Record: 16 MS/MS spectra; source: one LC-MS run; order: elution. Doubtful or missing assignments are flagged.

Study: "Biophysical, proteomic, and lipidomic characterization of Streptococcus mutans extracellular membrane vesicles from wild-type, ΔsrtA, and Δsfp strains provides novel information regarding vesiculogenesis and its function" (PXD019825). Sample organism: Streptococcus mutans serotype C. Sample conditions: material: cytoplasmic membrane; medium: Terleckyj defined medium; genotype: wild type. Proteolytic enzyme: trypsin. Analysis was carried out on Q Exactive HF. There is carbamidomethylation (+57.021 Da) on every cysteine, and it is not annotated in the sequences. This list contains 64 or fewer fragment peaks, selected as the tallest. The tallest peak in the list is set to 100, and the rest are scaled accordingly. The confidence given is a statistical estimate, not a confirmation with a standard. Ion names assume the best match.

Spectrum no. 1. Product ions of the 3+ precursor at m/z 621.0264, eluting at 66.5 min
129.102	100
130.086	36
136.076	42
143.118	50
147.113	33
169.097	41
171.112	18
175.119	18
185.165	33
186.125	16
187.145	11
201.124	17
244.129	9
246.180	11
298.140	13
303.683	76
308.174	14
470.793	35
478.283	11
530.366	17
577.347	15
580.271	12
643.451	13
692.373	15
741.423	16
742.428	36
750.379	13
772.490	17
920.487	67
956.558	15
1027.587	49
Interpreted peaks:
* 147.11 = y1 +K
* 246.18 = y2 +V
* 530.37 = y5 +GKV
* 643.45 = y6 +I
* 772.49 = y7 +E
* 470.79 = y9++ +PA
* 171.11 = b2 +AV
* 478.28 = b5 +VAH
* 577.35 = b6 +V
* 692.37 = b7 +D
* 920.49 = b9 +ID
* 129.10 = y1-H2O
* 130.09 = y1-NH3
* 143.12 = a2
* 298.14 = internal-PAE
* 308.17 = internal-VAH
Candidate sequences:
- AVVAHVDIDPAEIGKVVK selected as M+1 (confidence 0.99)
Formula: C84H142N22O25
Precursor neutral mass: 1860.057 Da (M+1 peak)

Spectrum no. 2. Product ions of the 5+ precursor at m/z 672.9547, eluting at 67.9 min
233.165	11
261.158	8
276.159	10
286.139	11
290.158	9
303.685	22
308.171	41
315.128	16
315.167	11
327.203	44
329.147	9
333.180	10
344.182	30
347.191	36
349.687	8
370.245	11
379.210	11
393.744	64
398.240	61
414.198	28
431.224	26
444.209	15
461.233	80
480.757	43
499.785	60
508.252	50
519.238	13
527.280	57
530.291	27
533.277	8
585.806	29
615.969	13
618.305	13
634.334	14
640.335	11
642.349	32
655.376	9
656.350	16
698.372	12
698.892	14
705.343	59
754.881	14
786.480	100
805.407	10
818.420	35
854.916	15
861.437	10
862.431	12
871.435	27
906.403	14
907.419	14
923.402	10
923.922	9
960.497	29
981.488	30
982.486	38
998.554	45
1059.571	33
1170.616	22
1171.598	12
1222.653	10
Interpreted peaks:
* 786.48 = y7
* 393.74 = y7++
* 998.55 = y9 +PD
* 499.79 = y9++
* 1170.62 = y11 +GD
* 585.81 = y11++
* 642.35 = y12++ +I
* 698.89 = y13++ +I
* 698.37 = b5
* 349.69 = b5++
* 861.44 = b6 +Y
* 431.22 = b6++
* 960.50 = b7 +V
* 480.76 = b7++
* 1059.57 = b8 +V
* 530.29 = b8++
* 1222.65 = b9 +Y
* 640.34 = b10++ +G
* 982.49 = b16++
* 286.14 = internal-IGD
* 379.21 = internal-LQH
Candidate sequences:
- RLQHYYVVYGSQNNQLIIGDPDPSVKVTR selected as M+1 (confidence 0.85)
- something else (confidence 0.15)
Formula: C150H235N43O45
Precursor neutral mass: 3359.737 Da (M+1 peak)

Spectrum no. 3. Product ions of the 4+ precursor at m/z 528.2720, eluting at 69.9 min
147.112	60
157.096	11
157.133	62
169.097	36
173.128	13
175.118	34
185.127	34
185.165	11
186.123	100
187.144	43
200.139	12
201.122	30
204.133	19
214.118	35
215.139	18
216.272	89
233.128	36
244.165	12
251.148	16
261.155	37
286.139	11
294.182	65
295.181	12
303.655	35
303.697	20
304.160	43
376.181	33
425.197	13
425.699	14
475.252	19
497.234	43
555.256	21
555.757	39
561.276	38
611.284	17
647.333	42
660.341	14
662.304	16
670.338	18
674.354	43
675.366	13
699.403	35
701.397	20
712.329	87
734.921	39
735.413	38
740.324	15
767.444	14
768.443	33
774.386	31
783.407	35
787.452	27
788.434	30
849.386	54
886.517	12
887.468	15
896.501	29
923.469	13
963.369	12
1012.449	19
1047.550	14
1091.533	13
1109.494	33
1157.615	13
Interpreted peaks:
* 147.11 = y1 +K
* 294.18 = y2 +F
* 611.28 = y5 +MGE
* 712.33 = y6 +T
* 849.39 = y7 +H
* 425.20 = y7++
* 1012.45 = y8 +Y
* 1109.49 = y9 +P
* 555.26 = y9++
* 214.12 = b2 +NV
* 774.39 = b6
* 887.47 = b7 +I
* 186.12 = a2
* 561.28 = internal-QRFE
* 425.70 = y7++ M+1
* 555.76 = y9++ M+1
Candidate sequences:
- NVQRFEILPYHTMGEFK selected as M+1 (confidence 0.99)
Formula: C97H145N25O26S
Precursor neutral mass: 2109.059 Da (M+1 peak)

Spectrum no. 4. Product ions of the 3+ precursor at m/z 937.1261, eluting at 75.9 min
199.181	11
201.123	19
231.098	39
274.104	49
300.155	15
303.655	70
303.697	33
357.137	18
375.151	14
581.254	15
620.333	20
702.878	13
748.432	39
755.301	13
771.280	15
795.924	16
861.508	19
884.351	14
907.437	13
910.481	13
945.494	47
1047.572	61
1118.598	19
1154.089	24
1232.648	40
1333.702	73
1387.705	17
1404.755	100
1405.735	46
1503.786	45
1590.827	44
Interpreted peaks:
* 620.33 = y6
* 748.43 = y7 +K
* 861.51 = y8 +I
* 1047.57 = y10 +GQ[+0.9840]
* 1118.60 = y11 +A
* 1232.65 = y12 +N
* 1333.70 = y13 +T
* 1404.76 = y14 +A
* 702.88 = y14++
* 1503.79 = y15 +V
* 1590.83 = y16 +S
* 795.92 = y16++
* 945.49 = y19++ +ADI
* 274.10 = b3 +SGE
* 375.15 = b4 +T
* 1387.71 = y14-NH3
* 357.14 = b4-H2O
* 201.12 = internal-IS
* 231.10 = internal-ET
* 300.16 = internal-IAD
Candidate sequences:
- SGETEDSTIADISVATNAGQ[+0.9840]IKTGSLSR (confidence 0.85)
- something else (confidence 0.15)
Formula: C114H193N33O49
Precursor neutral mass: 2808.356 Da

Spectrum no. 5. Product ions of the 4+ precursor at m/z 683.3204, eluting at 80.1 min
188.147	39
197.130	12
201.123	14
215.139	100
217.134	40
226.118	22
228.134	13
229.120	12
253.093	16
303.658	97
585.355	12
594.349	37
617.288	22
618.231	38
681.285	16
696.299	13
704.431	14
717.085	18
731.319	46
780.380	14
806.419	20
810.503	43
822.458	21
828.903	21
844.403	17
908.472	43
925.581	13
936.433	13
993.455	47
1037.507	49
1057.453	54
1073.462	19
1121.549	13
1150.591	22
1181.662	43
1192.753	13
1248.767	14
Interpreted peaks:
* 681.29 = y5
* 1057.45 = y9
* 780.38 = y13++
* 828.90 = y14++ +P
* 618.23 = b5
* 731.32 = b6 +I
* 844.40 = b7 +L
* 1073.46 = b9 +ND
* 617.29 = y5-CH4SO
* 936.43 = y8-CH4SO
* 993.46 = y9-CH4SO
* 1121.55 = y10-CH4SO
Candidate sequences:
- MYAHDILNDPFLNKGTAFTM[+15.9949]EER selected as M+1 (confidence 0.80)
- MYAHDILN[+0.9840]DPFLNKGTAFTM[+15.9949]EER (confidence 0.05)
A deamidated peptide is hard to tell from a heavier isotope of the unmodified one.
Precursor neutral mass: 2729.252 Da (M+1 peak)

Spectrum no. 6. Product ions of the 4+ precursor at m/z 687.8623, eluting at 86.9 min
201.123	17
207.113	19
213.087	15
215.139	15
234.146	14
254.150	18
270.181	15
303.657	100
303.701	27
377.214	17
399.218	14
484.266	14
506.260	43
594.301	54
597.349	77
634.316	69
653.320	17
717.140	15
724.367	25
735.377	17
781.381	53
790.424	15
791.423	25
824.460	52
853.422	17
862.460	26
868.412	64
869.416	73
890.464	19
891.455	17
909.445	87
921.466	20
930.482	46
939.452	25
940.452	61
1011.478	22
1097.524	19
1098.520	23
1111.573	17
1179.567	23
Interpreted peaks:
* 234.15 = y2 +SK
* 653.32 = y6
* 724.37 = y7 +A
* 909.45 = y9 +GQ
* 1179.57 = y12 +GNV
* 207.11 = b4++
* 484.27 = b5 +A
* 597.35 = b6 +I
* 824.46 = b8 +IN
* 1111.57 = b11-H2O
* 270.18 = internal-VGL
Candidate sequences:
- ARQGAIINMSSVVGLAGNVGQANYAASK selected as M+1 (confidence 0.90)
Formula: C116H195N37O38S
Precursor neutral mass: 2747.420 Da (M+1 peak)

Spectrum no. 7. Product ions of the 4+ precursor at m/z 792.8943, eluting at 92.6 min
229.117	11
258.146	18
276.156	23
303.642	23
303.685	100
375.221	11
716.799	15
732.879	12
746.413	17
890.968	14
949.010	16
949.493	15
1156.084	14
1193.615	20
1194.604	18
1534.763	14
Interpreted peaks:
* 276.16 = y2 +EK
* 375.22 = y3 +V
* 746.41 = y7
* 1193.62 = y11
* 1534.76 = y15
* 890.97 = y17++ +FV
* 1156.08 = y22++
* 258.15 = y2-H2O
Candidate sequences:
- AGIDNGDDVSSKDIFVAAQAGDKFANSVVEK selected as M+1 (confidence 0.50)
- AGIDN[+0.9840]GDDVSSKDIFVAAQAGDKFANSVVEK (confidence 0.05)
- something else (confidence 0.45)
A deamidated peptide is hard to tell from a heavier isotope of the unmodified one.
Precursor neutral mass: 3167.548 Da (M+1 peak)

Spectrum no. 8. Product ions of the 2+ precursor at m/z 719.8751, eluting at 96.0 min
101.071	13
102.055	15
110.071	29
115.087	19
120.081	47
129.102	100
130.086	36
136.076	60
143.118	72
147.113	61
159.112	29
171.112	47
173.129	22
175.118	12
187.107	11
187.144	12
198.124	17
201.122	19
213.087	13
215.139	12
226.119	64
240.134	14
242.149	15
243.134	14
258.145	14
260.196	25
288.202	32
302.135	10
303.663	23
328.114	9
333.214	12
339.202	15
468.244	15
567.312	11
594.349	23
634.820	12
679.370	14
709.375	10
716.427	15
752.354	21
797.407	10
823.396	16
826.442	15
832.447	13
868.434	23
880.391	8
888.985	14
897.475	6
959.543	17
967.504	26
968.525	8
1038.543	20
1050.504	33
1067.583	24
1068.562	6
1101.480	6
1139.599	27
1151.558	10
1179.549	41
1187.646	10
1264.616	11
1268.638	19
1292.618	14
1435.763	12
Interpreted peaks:
* 147.11 = y1 +K
* 260.20 = y2 +L
* 797.41 = y7
* 868.43 = y8 +A
* 967.50 = y9 +V
* 1038.54 = y10 +A
* 1139.60 = y11 +T
* 1268.64 = y12 +E
* 634.82 = y12++
* 171.11 = b2 +GI
* 1050.50 = b11
* 1179.55 = b12 +E
* 1292.62 = b13 +L
* 129.10 = y1-H2O
* 130.09 = y1-NH3
* 143.12 = a2
* 1151.56 = a12
* 242.15 = internal-AVA
* 302.14 = internal-ETA
* 102.06 = Imm-E
Candidate sequences:
- GIETAVATAVDELK with a sodium ion in place of a proton (+21.982 Da) (unlocalised) (confidence 0.90)
Precursor neutral mass: 1437.736 Da

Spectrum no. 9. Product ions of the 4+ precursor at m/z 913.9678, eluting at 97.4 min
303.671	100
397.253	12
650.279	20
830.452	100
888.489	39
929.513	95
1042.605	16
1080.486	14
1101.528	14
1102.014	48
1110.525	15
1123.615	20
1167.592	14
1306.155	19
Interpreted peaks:
* 397.25 = y3 +HLK
* 830.45 = y7
* 929.51 = y8 +V
* 1042.61 = y9 +I
* 650.28 = b6
* 1080.49 = b10
* 1110.53 = b21++
* 1101.53 = b21-H2O++
* 1102.01 = b21-NH3++
Candidate sequences:
- DGDYKAPYAVVQLRQDNAAGSLYNIVGFQTHLK selected as M+1 (confidence 0.45)
- DGDYKAPYAVVQLRQDNAAGSLYN[+0.9840]IVGFQTHLK (confidence 0.10)
- something else (confidence 0.45)
A deamidated peptide is hard to tell from a heavier isotope of the unmodified one.
Precursor neutral mass: 3651.842 Da (M+1 peak)

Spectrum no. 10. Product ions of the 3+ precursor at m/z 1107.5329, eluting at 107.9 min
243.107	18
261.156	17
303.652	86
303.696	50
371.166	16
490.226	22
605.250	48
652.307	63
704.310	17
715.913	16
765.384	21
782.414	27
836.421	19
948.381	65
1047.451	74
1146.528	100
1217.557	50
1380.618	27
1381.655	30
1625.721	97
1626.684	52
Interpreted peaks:
* 261.16 = y2 +NK
* 490.23 = y4 +ND
* 605.25 = y5 +D
* 704.31 = y6 +V
* 948.38 = y8 +DE
* 1047.45 = y9 +V
* 1146.53 = y10 +V
* 1217.56 = y11 +A
* 1380.62 = y12 +Y
* 1625.72 = y15 +GGM
* 243.11 = b2 +QN
* 371.17 = b3 +Q
* 652.31 = b6-H2O
* 765.38 = b7-H2O
* 836.42 = b8-H2O
Candidate sequences:
- QNQLN[+0.9840]AIAKGDEVVTIGGMYAVVDEVDNDNK (confidence 0.55)
- QNQLNAIAKGDEVVTIGGMYAVVDEVDNDNK selected as M+1 (confidence 0.35)
A deamidated peptide is hard to tell from a heavier isotope of the unmodified one.
Precursor neutral mass: 3319.577 Da

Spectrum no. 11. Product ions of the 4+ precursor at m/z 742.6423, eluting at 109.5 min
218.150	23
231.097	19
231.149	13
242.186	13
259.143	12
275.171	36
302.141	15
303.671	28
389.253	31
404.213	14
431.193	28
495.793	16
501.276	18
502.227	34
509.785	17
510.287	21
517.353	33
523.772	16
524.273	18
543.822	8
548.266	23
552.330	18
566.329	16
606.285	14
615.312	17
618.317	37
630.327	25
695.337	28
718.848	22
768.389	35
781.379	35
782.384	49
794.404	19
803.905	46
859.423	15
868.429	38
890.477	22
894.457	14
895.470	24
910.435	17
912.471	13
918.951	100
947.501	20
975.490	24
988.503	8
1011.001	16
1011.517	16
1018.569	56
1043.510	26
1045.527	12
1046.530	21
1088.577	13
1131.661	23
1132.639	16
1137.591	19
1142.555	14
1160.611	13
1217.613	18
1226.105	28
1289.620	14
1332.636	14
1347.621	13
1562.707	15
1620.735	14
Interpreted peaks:
* 1011.52 = y19++
* 618.32 = b6
Candidate sequences:
- IVNAYGPTEATVALSALAVTDKMLETCK selected as M+1 (confidence 0.35)
- something else (confidence 0.65)
Precursor neutral mass: 2966.540 Da (M+1 peak)

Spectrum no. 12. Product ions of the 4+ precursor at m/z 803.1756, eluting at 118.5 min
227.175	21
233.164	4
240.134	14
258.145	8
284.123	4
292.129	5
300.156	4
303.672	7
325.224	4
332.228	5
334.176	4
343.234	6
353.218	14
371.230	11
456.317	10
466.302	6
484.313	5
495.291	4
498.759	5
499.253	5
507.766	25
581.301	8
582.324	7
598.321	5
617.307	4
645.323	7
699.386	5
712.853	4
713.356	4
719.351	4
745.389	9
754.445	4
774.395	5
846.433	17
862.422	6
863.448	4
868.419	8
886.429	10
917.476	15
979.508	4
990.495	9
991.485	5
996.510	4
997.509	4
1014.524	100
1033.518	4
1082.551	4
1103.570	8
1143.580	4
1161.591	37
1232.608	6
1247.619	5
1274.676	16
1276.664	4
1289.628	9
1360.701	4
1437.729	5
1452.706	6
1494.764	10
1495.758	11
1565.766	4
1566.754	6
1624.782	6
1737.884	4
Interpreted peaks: none made
Candidate sequences: none found
Precursor neutral mass: 3208.673 Da

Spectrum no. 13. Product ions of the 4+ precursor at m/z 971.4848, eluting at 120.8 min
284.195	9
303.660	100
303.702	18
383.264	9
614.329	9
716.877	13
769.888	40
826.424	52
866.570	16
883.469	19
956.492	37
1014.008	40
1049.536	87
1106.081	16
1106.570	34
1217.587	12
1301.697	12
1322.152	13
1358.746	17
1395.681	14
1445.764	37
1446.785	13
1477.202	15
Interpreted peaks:
* 769.89 = y14++
* 826.42 = y15++ +L
* 956.49 = y17++ +FL
* 1014.01 = y18++ +D
* 1049.54 = y19++ +A
* 1106.08 = y20++ +L
* 1322.15 = y24++
* 1395.68 = y25++ +F
* 1477.20 = y26++ +Y
Candidate sequences:
- GTSPIAFQQYFSSEQ[+0.9840]LADFLLNQTGSTADRYAAKR (confidence 0.45)
- GTSPIAFQQYFSSEQLADFLLNQTGSTADRYAAKR selected as M+1 (confidence 0.40)
A deamidated peptide is hard to tell from a heavier isotope of the unmodified one.
Precursor neutral mass: 3881.910 Da

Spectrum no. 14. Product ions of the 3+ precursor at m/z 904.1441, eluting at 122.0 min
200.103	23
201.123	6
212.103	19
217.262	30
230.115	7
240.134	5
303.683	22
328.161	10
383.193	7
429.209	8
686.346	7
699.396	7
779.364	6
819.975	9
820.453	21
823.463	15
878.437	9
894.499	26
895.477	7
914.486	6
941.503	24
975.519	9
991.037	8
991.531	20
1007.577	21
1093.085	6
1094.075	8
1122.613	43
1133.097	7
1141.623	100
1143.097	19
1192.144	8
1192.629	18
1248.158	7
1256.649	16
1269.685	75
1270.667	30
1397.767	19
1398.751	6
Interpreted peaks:
* 819.98 = y15++
* 941.50 = y18++ +GAD
* 991.04 = y19++ +V
* 1093.09 = y21++ +GF
* 1141.62 = y22++ +P
* 1192.14 = y23++ +T
* 200.10 = b2 +AQ
* 328.16 = b3 +Q
* 429.21 = b4 +T
* 1133.10 = y22-NH3++
Candidate sequences:
- AQQTPGFVGADLENVLNEAALVAARR (confidence 0.90)
Formula: C117H192N36O38
Precursor neutral mass: 2709.410 Da

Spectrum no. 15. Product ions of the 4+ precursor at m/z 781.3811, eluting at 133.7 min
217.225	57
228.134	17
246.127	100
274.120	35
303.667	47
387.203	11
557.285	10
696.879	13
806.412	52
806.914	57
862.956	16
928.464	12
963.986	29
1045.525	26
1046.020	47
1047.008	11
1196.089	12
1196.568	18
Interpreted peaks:
* 557.29 = y5
* 806.41 = y13++
* 862.96 = y14++ +L
* 928.46 = y15++ +M
* 963.99 = y16++ +A
* 1045.53 = y17++ +Y
* 1196.09 = y20++ +SDV
* 274.12 = b2 +CI
* 387.20 = b3 +L
* 1196.57 = b20-NH3++
* 246.13 = a2
* 806.91 = y13++ M+1
* 1046.02 = y17++ M+1
Candidate sequences:
- CILDTQSDVYAMLGYIHELWRPMPGR selected as M+1 (confidence 0.85)
- something else (confidence 0.15)
Formula: C139H213N37O39S3
Precursor neutral mass: 3121.495 Da (M+1 peak)

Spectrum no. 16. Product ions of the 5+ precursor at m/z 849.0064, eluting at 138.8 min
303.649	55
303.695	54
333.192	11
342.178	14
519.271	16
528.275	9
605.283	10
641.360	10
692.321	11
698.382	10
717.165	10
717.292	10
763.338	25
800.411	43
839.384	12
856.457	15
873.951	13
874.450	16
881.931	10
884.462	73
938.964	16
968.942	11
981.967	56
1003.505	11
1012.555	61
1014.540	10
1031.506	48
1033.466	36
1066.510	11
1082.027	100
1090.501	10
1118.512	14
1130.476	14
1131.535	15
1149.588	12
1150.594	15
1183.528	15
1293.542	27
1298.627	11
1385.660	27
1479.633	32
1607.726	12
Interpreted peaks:
* 333.19 = y2 +WK
* 519.27 = y3 +W
* 763.34 = y5 +ED
* 1130.48 = y8 +TEH
* 1293.54 = y9 +Y
* 1479.63 = y10 +W
* 1607.73 = y11 +K
* 968.94 = y14++ +DTI
* 1033.47 = y15++ +E
* 1118.51 = y17++ +GL
* 528.28 = b4
* 641.36 = b5 +L
* 698.38 = b6 +G
* 884.46 = b7 +W
* 1012.56 = b8 +K
* 800.41 = b13++
* 873.95 = b14++ +F
* 1031.51 = b17++ +EEG
* 874.45 = b14++ M+1
Candidate sequences:
- LREELGWKPQFTNFEEGLEDTIKWYTEHEDWWK selected as M+1 (confidence 0.98)
Formula: C198H275N47O58
Precursor neutral mass: 4239.996 Da (M+1 peak)